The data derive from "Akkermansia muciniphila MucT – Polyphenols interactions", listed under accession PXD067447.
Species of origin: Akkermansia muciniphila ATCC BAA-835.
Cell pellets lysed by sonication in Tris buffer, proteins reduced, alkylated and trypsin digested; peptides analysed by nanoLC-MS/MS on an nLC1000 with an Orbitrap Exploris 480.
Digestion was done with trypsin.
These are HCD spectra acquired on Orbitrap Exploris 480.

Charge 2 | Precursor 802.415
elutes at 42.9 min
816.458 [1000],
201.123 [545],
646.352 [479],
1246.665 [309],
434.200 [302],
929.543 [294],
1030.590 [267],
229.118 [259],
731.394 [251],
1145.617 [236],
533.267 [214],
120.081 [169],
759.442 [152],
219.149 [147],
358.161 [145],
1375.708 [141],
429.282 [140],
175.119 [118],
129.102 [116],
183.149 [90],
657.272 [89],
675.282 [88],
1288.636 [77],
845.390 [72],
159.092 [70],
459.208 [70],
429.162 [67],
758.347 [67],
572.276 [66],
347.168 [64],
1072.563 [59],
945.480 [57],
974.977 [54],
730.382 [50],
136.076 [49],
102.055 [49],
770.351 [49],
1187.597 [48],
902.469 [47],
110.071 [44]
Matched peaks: 175.12 [y1], 347.17 [y3], 434.20 [y4], 533.27 [y5], 646.35 [y6], 759.44 [y7], 816.46 [y8], 929.54 [y9], 1030.59 [y10], 1145.62 [y11], 1246.67 [y12], 1375.71 [y13], 229.12 [b2], 358.16 [b3], 459.21 [b4], 675.28 [b6], 845.39 [b8], 657.27 [b6-H2O], 770.35 [b7-H2O], 201.12 [a2], 102.06 [immonium E]
Putative peptide: DIETDTLGILVSGDR, probability 99%
Modified residues: none
Backbone bonds with an ion: 12 of 14
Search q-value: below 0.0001
Protein: Phenylalanine--tRNA ligase beta subunit (pheT, B2UP38)
Location: 629-643
Protein's organism: Akkermansia muciniphila
Measured neutral mass: 1602.815 Da
Order taken from the database: D1-I2, G13-D14
Apparently also in the isolation window: FVPITMEWLTDGEDTGLAPGKK (3+), giving 429.28 [y4], 1072.56 [y11], 1187.60 [y12], 1288.64 [y13]